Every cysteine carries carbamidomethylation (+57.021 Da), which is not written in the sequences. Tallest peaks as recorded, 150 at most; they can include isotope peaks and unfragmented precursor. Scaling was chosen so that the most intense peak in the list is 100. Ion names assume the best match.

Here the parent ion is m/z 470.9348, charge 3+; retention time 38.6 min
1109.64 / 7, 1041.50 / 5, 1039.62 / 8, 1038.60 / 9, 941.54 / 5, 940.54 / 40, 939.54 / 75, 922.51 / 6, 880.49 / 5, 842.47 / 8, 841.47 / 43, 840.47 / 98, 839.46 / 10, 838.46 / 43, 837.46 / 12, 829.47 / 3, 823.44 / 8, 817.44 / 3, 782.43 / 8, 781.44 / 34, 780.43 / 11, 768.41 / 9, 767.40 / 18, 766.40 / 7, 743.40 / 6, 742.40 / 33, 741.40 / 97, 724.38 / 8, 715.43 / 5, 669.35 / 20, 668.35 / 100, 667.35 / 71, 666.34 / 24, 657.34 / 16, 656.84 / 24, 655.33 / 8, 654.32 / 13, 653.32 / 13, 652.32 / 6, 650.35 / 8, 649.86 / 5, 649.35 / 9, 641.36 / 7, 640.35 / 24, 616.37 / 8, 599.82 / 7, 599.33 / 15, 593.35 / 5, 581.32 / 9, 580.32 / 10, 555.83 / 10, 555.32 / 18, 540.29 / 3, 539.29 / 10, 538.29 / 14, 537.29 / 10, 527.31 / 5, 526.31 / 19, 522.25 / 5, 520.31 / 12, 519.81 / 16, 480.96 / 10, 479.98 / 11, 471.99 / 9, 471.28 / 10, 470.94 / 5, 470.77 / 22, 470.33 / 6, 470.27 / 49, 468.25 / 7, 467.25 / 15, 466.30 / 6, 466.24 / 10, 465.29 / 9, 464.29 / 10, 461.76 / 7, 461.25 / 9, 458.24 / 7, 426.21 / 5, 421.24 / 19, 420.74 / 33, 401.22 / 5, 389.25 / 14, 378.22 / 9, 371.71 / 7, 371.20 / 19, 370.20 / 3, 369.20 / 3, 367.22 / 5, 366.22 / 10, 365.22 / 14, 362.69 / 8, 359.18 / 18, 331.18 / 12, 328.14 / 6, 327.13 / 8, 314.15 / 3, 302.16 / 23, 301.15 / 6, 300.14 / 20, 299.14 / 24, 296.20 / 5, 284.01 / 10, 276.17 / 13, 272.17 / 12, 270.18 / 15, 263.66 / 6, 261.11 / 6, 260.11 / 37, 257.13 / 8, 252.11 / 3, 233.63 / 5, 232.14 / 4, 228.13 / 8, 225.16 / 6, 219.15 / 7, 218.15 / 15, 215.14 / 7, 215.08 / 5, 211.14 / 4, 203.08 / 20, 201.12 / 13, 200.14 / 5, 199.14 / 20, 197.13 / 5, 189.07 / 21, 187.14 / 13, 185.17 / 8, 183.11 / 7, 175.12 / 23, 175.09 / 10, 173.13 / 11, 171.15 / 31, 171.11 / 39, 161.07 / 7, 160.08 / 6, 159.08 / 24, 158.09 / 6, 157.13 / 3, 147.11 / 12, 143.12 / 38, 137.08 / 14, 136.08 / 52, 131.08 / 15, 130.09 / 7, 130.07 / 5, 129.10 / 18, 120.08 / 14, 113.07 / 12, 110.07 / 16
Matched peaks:
  175.12 y1
  276.17 y2
  389.25 y3
  526.31 y4
  263.66 y4²⁺
  640.35 y5
  741.40 y6
  371.20 y6²⁺
  840.47 y7
  420.74 y7²⁺
  939.54 y8
  1038.60 y9
  519.81 y9²⁺
  1109.64 y10
  555.32 y10²⁺
  649.35 y12²⁺
  171.11 b2
  302.16 b3
  158.09 y1-NH3
  724.38 y6-NH3
  362.69 y6-NH3²⁺
  823.44 y7-NH3
  922.51 y8-NH3
  143.12 a2
  260.11 GMA internal
  270.18 AVV internal
  359.18 GMAV internal
  401.22 MAVV internal
  466.24 TNHI internal
  110.07 H immonium
  261.11 GMA internal isotope
  371.71 y6²⁺ isotope
  421.24 y7²⁺ isotope
  520.31 y9²⁺ isotope
  527.31 y4 isotope
  555.83 y10²⁺ isotope
  641.36 y5 isotope
  649.86 y12²⁺ isotope
  650.35 y12²⁺ 2nd isotope
  742.40 y6 isotope
  841.47 y7 isotope
  940.54 y8 isotope
  941.54 y8 2nd isotope
Best candidate: LGMAVVVTNHITR
Posterior probability: 99%
Other possibilities: nothing close
Intensity explained: 40% | Bonds covered: 12 of 12 | Species: Homo sapiens | Observed mass: 1409.783 Da | Order not shown by the fragments: none

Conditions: organism=Homo sapiens. Fragmentation | HCD.